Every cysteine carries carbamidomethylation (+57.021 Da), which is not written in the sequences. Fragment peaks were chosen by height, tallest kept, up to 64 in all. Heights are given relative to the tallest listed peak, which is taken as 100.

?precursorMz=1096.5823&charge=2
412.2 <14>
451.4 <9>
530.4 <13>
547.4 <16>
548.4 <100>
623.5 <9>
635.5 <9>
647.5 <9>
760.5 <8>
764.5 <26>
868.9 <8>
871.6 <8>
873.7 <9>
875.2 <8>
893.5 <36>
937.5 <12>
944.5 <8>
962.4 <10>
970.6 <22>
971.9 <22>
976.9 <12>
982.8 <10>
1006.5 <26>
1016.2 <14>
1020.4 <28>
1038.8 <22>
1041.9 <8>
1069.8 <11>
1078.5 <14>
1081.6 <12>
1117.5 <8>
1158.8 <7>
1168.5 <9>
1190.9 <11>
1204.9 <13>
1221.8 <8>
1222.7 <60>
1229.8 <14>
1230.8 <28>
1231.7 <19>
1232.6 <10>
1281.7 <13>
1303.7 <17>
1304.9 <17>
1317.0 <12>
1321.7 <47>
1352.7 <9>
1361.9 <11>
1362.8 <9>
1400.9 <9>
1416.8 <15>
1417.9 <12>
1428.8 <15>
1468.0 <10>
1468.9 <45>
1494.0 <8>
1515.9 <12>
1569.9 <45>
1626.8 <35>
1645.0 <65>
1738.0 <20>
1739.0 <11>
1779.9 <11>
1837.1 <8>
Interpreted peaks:
- 451.4: y4
- 548.4: y5
- 764.5: y7
- 893.5: y8
- 1006.5: y9
- 547.4: y10(2+)
- 1222.7: y11
- 1321.7: y12
- 1468.9: y13
- 1569.9: y14
- 1779.9: y16
- 1837.1: y17
- 623.5: b6
- 871.6: b8
- 970.6: b9
- 1428.8: b13
- 1515.9: b14
- 1645.0: b15
- 530.4: y5-H2O
- 1303.7: y12-H2O
- 1081.6: b10-H2O
- 1281.7: b12-H2O
- 1626.8: b15-H2O
- 1158.8: a11
- 1400.9: a13
Best match: LLEGPITFVESIESEPPAQK(+8) (high)
PTMs: a heavy SILAC label on K20
Formula: C93[13C]6H158N20[15N]2O33
Mass error: -0.1 ppm
Explained intensity: 58%
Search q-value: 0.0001
Protein match: Uncharacterized protein (NWMN_1528, A0A0H3K8V5)
Order not fixed by the main ion series: L1-E3, P5-I6, P17-K20

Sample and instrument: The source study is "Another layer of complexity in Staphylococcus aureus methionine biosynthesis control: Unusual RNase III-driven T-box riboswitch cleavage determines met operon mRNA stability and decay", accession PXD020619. Material from Staphylococcus aureus subsp. aureus str. Newman was analysed. Enzyme used for proteolysis: trypsin. MS2 resolution: low (0.5 m/z tolerance).